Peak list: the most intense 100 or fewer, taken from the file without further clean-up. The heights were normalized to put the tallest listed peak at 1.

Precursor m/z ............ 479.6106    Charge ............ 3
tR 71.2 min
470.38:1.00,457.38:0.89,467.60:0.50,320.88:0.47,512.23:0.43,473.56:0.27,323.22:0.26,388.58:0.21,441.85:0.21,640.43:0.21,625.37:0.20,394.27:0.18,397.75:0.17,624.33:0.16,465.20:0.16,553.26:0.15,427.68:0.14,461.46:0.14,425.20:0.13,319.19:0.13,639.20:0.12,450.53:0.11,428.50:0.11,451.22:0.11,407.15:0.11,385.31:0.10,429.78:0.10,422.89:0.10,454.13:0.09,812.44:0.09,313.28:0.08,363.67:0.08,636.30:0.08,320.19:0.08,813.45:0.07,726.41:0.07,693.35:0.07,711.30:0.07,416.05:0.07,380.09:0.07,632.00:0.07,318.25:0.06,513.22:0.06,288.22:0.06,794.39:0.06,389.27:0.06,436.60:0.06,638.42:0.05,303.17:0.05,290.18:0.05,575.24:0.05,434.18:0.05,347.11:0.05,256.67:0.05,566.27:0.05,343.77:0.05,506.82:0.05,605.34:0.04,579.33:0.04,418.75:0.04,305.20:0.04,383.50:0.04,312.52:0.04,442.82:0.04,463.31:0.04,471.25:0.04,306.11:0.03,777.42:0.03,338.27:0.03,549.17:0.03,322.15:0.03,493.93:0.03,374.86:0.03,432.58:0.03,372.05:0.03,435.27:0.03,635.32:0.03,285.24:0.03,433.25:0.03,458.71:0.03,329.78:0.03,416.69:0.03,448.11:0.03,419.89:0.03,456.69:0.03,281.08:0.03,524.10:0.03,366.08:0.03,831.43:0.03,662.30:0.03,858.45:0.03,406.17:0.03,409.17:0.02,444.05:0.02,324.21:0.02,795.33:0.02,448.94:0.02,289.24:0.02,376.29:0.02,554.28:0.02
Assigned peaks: 288.22 (y2), 313.28 (y5^2+), 363.67 (y6^2+), 397.75 (b5-H2O^2+), 406.17 (b1), 425.20 (y3), 473.56 (p-H2O^3+), 512.23 (y4), 513.22 (y4 13C), 553.26 (b2), 554.28 (b2 13C), 624.33 (b3), 625.37 (y5), 711.30 (b4), 726.41 (y6), 812.44 (b5)
Assignment: (+304.21)-TFASTLSHLR (99%)
Molecular formula: C58[13C]7H106N16[15N]2O18 | Error: -0.6 ppm | Share of listed intensity explained: 21% | Protein: DNA-directed RNA polymerase II subunit RPB2 (Polr2b, Q8CFI7) | Protein's organism: Mus musculus | Neutral mass: 1435.810 Da

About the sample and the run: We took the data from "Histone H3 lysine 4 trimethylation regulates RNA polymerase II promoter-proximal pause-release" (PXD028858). Taxonomy: Mus musculus. Sample conditions: strain: E14 embryonic stem cells, DPY30-mAID; material: cells; extract: immunoprecipitate; mixed conditions: vehicle (DMSO) 0 h and auxin 8 h; anti-RNA polymerase II and IgG control pull-downs. enzyme=trypsin. MS instrument: Orbitrap Fusion Lumos | fragmentation: CID. Low-resolution MS/MS; allow 0.5 m/z on fragment masses.